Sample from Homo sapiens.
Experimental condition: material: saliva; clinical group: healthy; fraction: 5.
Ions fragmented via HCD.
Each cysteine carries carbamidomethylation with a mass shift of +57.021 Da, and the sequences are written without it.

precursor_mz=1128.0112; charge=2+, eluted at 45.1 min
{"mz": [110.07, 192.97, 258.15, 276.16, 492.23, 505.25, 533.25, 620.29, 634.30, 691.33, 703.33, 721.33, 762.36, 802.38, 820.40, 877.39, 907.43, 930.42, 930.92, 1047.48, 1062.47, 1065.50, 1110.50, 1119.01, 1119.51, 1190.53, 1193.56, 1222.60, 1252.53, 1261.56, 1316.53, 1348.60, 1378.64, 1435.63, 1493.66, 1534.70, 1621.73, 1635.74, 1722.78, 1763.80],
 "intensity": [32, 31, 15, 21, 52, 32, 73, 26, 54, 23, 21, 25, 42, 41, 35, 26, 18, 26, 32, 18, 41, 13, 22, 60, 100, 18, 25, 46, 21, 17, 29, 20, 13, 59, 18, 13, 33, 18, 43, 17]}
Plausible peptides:
  (-17.03)-QGNLHTSVSSAQGQDAAQSEEK | confident, 99%
Elemental formula: C90H143N29O39 | Error: -0.9 ppm | Cleavages seen: 15 of 21 | Protein match: Cornulin (CRNN, Q9UBG3) | Location: 457-478 | Organism: Homo sapiens | Residues the ladder does not order: Q1-L4, G13-Q14, S19-E20, E21-K22
Assigned peaks: imm(H) (110.07), y2-H2O (258.15), y2 (276.16), y4 (492.23), a5 (505.25), b5 (533.25), y5 (620.29), b6 (634.30), y6 (691.33), b7 (721.33), y7 (762.36), b8-H2O (802.38), b8 (820.40), y8 (877.39), b9 (907.43), y18^2 (930.42), y18^2 M+1 (930.92), b11-H2O (1047.48), y10 (1062.47), b11 (1065.50), p-H2O^2 (1119.01), p-NH3^2 (1119.51), y11 (1190.53), b12 (1193.56), y12 (1261.56), y13 (1348.60), b14 (1378.64), y14 (1435.63), b15 (1493.66), y15 (1534.70), y16 (1621.73), b17 (1635.74), y17 (1722.78), b18 (1763.80)